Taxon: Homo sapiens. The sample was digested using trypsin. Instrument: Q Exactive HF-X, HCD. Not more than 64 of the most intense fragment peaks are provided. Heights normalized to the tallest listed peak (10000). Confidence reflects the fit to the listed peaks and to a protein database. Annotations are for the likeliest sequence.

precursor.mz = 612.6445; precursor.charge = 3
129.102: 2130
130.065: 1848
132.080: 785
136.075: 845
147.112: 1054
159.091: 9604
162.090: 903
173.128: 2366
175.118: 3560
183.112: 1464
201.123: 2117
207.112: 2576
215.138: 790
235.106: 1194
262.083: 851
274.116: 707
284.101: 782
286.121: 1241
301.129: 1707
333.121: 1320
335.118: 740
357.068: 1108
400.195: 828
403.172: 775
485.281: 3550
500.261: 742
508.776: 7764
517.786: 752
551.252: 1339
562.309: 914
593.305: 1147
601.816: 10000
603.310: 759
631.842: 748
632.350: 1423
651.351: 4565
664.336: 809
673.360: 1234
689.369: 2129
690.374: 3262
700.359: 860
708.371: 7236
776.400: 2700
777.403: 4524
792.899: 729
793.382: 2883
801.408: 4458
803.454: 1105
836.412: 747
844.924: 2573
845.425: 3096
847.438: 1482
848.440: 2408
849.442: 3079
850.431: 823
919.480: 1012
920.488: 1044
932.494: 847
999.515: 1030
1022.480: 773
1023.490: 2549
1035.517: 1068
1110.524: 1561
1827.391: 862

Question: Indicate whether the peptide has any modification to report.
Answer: Modifications to report: none.

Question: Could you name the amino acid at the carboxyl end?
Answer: Arginine, symbol R.

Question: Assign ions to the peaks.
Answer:
* 175.118 = y1
* 508.776 = y9^2+
* 601.816 = y10^2+
* 651.351 = y11^2+
* 708.371 = y12^2+
* 801.408 = y13^2+
* 844.924 = y14^2+
* 235.106 = b2
* 999.515 = y9-NH3
* 500.261 = y9-NH3^2+
* 593.305 = y10-NH3^2+
* 792.899 = y13-NH3^2+
* 836.412 = y14-NH3^2+
* 403.172 = b3-H2O
* 207.112 = a2
* 274.116 = int SW
* 301.129 = int WN
* 400.195 = int WNV
* 159.091 = imm(W)
* 845.425 = y14^2+ 13C

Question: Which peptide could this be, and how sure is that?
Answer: FSWNVWPSSRLEATR
P(correct): 99%